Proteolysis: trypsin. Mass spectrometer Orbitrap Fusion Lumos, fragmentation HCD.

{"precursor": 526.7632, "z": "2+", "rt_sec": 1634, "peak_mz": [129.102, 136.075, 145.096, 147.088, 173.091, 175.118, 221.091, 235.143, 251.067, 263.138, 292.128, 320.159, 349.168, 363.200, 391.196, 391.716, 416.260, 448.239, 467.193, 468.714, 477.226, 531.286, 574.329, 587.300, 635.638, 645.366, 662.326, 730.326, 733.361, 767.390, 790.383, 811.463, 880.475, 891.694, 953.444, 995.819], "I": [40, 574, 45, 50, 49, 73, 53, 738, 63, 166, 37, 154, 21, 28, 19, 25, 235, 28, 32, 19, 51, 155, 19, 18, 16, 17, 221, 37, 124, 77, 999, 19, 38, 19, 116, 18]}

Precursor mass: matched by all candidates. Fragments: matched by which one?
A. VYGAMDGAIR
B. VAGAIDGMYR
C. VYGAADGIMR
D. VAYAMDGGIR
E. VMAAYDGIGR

A; VYGAMDGAIR. How many b and y ions match? 11 for A, 3 for B, 9 for C, 3 for D and 3 for E.

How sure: almost certain
What each peak is:
imm(Y) 136.08
y1 175.12
int YG 221.09
a2 235.14
b2 263.14
int YGA 292.13
b3 320.16
a4 363.20
b4 391.20
y4 416.26
y9-NH3^2+ 468.71
y9^2+ 477.23
y5 531.29
y6 662.33
y7 733.36
y8 790.38
y9 953.44